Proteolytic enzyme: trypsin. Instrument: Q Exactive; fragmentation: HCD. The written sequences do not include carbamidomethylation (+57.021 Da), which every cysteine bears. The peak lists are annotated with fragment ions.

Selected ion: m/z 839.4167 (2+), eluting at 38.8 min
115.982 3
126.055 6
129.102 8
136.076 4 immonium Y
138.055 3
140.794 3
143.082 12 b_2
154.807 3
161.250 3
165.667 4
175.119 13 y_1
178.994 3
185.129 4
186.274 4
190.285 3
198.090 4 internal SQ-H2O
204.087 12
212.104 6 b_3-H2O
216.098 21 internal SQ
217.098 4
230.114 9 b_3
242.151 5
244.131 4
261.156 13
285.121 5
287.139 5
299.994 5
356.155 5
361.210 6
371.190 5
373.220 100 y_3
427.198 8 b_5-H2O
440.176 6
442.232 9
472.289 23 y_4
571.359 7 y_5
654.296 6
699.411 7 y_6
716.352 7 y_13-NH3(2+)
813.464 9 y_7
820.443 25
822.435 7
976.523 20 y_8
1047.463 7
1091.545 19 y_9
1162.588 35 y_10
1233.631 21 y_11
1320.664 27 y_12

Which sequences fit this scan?
#1 AASQSAADYNQVVPTR - almost certain

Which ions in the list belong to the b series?
b2 and b3.

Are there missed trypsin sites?
Missed cleavages: none.

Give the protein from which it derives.
Rho GTPase-activating protein 21 (Arhgap21, Q6DFV3), residues 412 to 427.

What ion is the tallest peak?
The signal at m/z 373.220 is annotated y_3: the last 3 residues (PTR), charge 1+.